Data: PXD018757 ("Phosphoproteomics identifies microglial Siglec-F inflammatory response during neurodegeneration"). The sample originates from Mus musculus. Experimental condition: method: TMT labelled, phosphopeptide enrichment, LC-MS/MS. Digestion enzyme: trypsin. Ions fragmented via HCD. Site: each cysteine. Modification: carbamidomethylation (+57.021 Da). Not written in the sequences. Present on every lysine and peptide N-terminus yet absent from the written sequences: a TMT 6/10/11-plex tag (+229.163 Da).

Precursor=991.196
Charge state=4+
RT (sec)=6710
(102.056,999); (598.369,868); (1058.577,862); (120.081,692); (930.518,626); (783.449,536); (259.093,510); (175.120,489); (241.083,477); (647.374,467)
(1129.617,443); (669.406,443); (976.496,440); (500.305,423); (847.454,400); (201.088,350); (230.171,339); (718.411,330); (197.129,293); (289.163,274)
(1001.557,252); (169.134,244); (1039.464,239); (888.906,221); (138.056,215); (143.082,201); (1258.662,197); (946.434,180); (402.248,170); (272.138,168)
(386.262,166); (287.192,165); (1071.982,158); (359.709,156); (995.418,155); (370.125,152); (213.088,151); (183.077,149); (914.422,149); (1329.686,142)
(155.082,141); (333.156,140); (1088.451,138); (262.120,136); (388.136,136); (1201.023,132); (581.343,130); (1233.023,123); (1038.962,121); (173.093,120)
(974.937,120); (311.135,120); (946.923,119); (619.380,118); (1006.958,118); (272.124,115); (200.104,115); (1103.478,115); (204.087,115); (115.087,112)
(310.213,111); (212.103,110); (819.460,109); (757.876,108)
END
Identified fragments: 175.12 (y1) | 289.16 (y2) | 402.25 (y3) | 598.37 (y5) | 669.41 (y6) | 783.45 (y7) | 930.52 (y8) | 1001.56 (y9) | 1058.58 (y10) | 1129.62 (y11) | 1258.66 (y12) | 1329.69 (y13) | 287.19 (b1) | 386.26 (b2) | 500.31 (b3) | 647.37 (b4) | 718.41 (b5) | 847.45 (b6) | 976.50 (b7) | 272.14 (y2-NH3) | 581.34 (y5-NH3) | 888.91 (b14-H3PO4²⁺) | 1038.96 (b17-H3PO4²⁺) | 1103.48 (b18-H3PO4²⁺) | 619.38 (a4) | 819.46 (a6) | 115.09 (internal-AA-CO) | 143.08 (internal-AA) | 169.13 (internal-PV-CO) | 173.09 (internal-AE-CO) | 183.08 (internal-AE-H2O) | 197.13 (internal-PV) | 200.10 (internal-AGA) | 201.09 (internal-AE) | 241.08 (internal-EE-H2O) | 259.09 (internal-EE) | 262.12 (internal-NF) | 272.12 (internal-EAA) | 310.21 (internal-PVI) | 333.16 (internal-NFA) | 370.13 (internal-EEE-H2O) | 388.14 (internal-EEE) | 102.06 (imm E) | 120.08 (imm F) | 230.17 (cleaved tag) | 1039.46 (b17-H3PO4²⁺ M+1)
Match: GVNFAEEPM[+15.9949]RS[+79.9663]DSENGEEEEAAEAGAFNAPVINR (about even); GVNFAEEPM[+15.9949]RSDS[+79.9663]ENGEEEEAAEAGAFNAPVINR (about even)
Protein match: cAMP-dependent protein kinase type II-beta regulatory subunit (Prkar2b, P31324)